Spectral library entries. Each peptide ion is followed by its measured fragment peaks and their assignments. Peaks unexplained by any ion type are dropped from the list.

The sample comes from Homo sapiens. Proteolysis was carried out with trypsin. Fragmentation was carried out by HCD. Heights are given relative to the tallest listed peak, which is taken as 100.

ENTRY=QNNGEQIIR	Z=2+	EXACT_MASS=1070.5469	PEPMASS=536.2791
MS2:
101.071 14 [a1]
102.055 8 [imm(E)]
175.119 70 [y1]
225.097 16 [b2-H2O]
226.082 24 [b2-NH3]
243.107 10 [b2]
288.202 51 [y2]
340.124 15 [b3-NH3]
397.145 13 [b4-NH3]
401.285 33 [y3]
512.318 10 [y4-NH3]
527.274 100 [parent-H2O++]
529.345 44 [y4]
658.387 16 [y5]
715.407 47 [y6]
829.450 46 [y7]
943.501 17 [y8]
END
Confidence: near certain, 99%

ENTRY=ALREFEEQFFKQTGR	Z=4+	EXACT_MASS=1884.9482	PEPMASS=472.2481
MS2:
120.082 100 [imm(F)]
157.135 33 [a2]
175.120 10 [y1]
232.142 7 [y2]
276.173 7 [int(FK)]
295.178 54 [y5++]
333.190 30 [y3]
341.231 10 [b3]
442.246 25 [y7++]
444.223 9 [y4-NH3]
461.250 73 [y4]
470.280 9 [b4]
497.270 23 [y8-H2O++]
497.768 31 [y8-NH3++]
498.268 36 [y8-NH3++ iso1]
506.278 8 [y8++]
561.791 20 [y9-H2O++]
562.284 29 [y9-NH3++]
567.953 26 [y13+++]
570.797 12 [y9++]
589.346 66 [y5]
617.344 32 [b5]
626.806 8 [y10-NH3++]
736.413 38 [y6]
746.391 32 [b6]
875.436 9 [b7]
883.485 27 [y7]
END
Confidence: near certain, 99%

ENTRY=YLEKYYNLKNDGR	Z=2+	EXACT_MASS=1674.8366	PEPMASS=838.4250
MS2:
136.075 77 [imm(Y)]
228.134 13 [int(NL)]
232.140 100 [y2]
240.134 60 [int(EK-H2O)]
249.159 60 [a2]
258.144 82 [int(EK)]
277.154 46 [b2]
635.830 16 [y10++]
700.347 19 [y11++]
816.425 17 [y7]
979.495 81 [y8]
1142.556 72 [y9]
1270.649 19 [y10]
1399.702 19 [y11]
END
Confidence: near certain, 99%

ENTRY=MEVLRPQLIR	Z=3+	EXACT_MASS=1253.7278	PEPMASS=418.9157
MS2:
158.092 2 [y1-NH3]
175.119 22 [y1]
201.123 6 [int(EV-CO)]
229.116 2 [int(EV)]
233.095 24 [a2]
261.090 15 [b2]
288.202 1 [y2]
313.701 5 [y5++]
339.200 3 [int(PQL)]
369.258 4 [int(VLR)]
391.751 6 [y6++]
401.284 2 [y3]
439.785 2 [y7-NH3++]
448.294 27 [y7++]
497.828 100 [y8++]
553.343 16 [y9-H2O++]
562.350 97 [y9++]
626.397 30 [y5]
765.469 5 [y6-NH3]
878.560 6 [y7-NH3]
END
Confidence: near certain, 99%